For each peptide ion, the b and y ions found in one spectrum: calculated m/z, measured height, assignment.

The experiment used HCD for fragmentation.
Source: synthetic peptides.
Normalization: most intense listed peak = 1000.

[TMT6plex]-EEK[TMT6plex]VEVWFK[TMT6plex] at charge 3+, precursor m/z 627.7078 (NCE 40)
[359.213,210] = b1
[376.276,660] = y1
[423.260,210] = b3^2
[472.794,160] = b4^2
[488.255,210] = b2
[523.344,720] = y2
[537.316,1000] = b5^2
[586.850,390] = b6^2
[679.890,220] = b7^2
[697.434,120] = y7^2
[709.423,560] = y3
[753.424,110] = b8^2
[761.955,120] = y8^2
[808.492,290] = y4
[845.513,90] = b3
[937.534,210] = y5
[1036.603,140] = y6
[1073.624,240] = b5
[1172.693,150] = b6
[1358.772,50] = b7

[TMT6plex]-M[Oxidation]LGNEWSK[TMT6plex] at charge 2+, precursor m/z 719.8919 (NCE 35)
[376.276,860] = y1
[377.206,440] = b1
[463.308,1000] = y2
[490.290,70] = b2
[547.311,40] = b3
[649.387,900] = y3
[661.354,50] = b4
[778.430,360] = y4
[790.397,130] = b5
[892.473,270] = y5
[949.494,830] = y6
[976.476,50] = b6
[1062.578,750] = y7

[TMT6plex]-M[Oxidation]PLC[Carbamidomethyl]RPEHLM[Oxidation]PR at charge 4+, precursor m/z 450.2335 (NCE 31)
[175.119,197] = y1
[266.649,263] = y4^2
[272.172,842] = y2
[335.179,92] = y5^2
[377.206,671] = b1
[404.531,26] = y9^3
[419.207,500] = y3
[422.881,316] = b8^3
[448.226,105] = y7^2
[452.241,79] = b5^2
[460.576,171] = b9^3
[474.576,158] = y11^3
[500.767,13] = b6^2
[509.587,53] = b10^3
[526.277,53] = y8^2
[532.291,421] = y4
[565.288,1000] = b7^2
[587.342,39] = b3
[606.292,355] = y9^2
[633.818,881] = b8^2
[662.834,53] = y10^2
[669.350,39] = y5
[690.360,39] = b9^2
[711.361,158] = y11^2
[798.393,13] = y6
[895.445,53] = y7

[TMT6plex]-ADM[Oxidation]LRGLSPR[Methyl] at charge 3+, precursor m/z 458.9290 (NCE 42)
[189.135,360] = y1
[286.187,210] = y2
[301.207,170] = b1
[350.217,50] = y6^2
[373.219,270] = y3
[406.759,170] = y7^2
[416.234,1000] = b2
[416.731,20] = b5^2
[480.276,20] = y8^2
[486.303,110] = y4
[501.784,30] = b7^2
[543.325,650] = y5
[563.270,90] = b3

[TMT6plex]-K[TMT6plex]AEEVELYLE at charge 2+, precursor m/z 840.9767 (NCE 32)
[148.060,20] = y1
[261.145,80] = y2
[424.208,10] = y3
[508.313,100] = b5^2
[572.834,910] = b6^2
[587.428,20] = b1
[629.376,1000] = b7^2
[710.908,400] = b8^2
[767.450,60] = b9^2
[787.508,10] = b3
[916.550,30] = b4
[1015.619,30] = b5
[1144.661,80] = b6
[1257.745,50] = b7
[1420.809,20] = b8

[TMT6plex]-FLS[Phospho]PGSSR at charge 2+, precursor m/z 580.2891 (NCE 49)
[175.119,830] = y1
[262.151,180] = y2
[349.183,60] = y3
[377.239,1000] = b1
[406.204,100] = y4
[490.323,320] = b2
[503.257,570] = y5

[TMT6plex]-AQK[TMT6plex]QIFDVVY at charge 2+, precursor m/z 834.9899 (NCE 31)
[281.150,10] = y2
[301.207,10] = b1
[514.337,70] = b5^2
[587.871,60] = b6^2
[645.385,1000] = b7^2
[694.919,490] = b8^2
[744.453,330] = b9^2
[914.582,20] = b4
[1027.666,10] = b5
[1289.762,20] = b7
[1388.830,10] = b8

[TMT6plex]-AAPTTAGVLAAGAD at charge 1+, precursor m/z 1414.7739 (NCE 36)
[205.082,10] = y2
[262.103,10] = y3
[301.207,610] = b1
[333.140,10] = y4
[372.244,1000] = b2
[469.297,70] = b3
[570.345,240] = b4
[671.393,310] = b5
[742.430,310] = b6
[799.451,800] = b7
[898.520,540] = b8
[1011.604,300] = b9
[1082.641,160] = b10
[1153.678,50] = b11
[1210.699,30] = b12

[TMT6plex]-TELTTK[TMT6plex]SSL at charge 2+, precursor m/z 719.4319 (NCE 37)
[132.102,30] = y1
[331.218,480] = b1
[433.263,30] = y6^2
[460.260,1000] = b2
[566.853,650] = b6^2
[573.345,590] = b3
[610.369,470] = b7^2
[653.885,540] = b8^2
[674.392,420] = b4
[764.472,420] = y5
[775.440,280] = b5
[865.519,600] = y6
[978.603,520] = y7
[1107.646,390] = y8

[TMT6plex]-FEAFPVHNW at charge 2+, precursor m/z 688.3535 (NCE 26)
[205.097,20] = y1
[319.140,150] = y2
[377.239,30] = b1
[456.199,350] = y3
[506.281,60] = b2
[529.287,530] = b7^2
[577.318,140] = b3
[586.309,660] = b8^2
[652.320,140] = y5
[724.387,570] = b4
[799.389,10] = y6
[821.440,110] = b5
[870.426,10] = y7
[920.508,1000] = b6
[1057.567,160] = b7

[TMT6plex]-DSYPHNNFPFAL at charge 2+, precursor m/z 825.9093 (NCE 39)
[203.139,20] = y2
[345.197,100] = b1
[350.207,30] = y3
[432.229,230] = b2
[447.260,120] = y4
[472.227,700] = b6^2
[529.249,780] = b7^2
[595.292,1000] = b3
[602.783,390] = b8^2
[651.309,80] = b9^2
[692.345,140] = b4
[724.843,40] = b10^2
[829.404,200] = b5
[943.447,90] = b6
[1057.490,120] = b7
[1204.558,40] = b8